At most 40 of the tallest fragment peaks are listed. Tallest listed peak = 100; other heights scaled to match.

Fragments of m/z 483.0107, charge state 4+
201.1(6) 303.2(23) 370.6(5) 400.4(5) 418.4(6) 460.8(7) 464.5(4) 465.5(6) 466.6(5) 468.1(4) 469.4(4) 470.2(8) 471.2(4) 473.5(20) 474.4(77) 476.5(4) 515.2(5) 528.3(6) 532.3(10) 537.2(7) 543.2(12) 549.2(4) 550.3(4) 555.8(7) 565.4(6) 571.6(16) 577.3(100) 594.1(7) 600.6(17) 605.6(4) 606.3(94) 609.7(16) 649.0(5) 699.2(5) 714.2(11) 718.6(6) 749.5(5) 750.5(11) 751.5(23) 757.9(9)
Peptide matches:
* ISWLKDNKPITTNDQR (confidence 0.99)
Molecular formula: C84H137N25O27
Calculated monoisotopic mass: 1928.0116 Da
Error: +1.1 ppm
Matched intensity: 45%
Bond coverage: 7 of 15
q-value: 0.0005
Observed mass: 1928.014 Da
Residues whose order the peaks leave open: W3-D6, N7-T11, Q15-R16
Matched peaks: 201.1: b2, 303.2: y2, 418.4: y3, 532.3: y4, 543.2: b14^3, 577.3: y14^3, 594.1: y10^2, 606.3: y15^3, 649.0: b11^2

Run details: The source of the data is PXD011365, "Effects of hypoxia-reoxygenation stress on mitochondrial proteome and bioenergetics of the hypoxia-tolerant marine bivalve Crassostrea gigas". Sample from Magallana gigas. The sample: material: gill mitochondria. Digested with trypsin. Fragmentation technique: CID. Expect fragment mass errors of up to 0.5 m/z.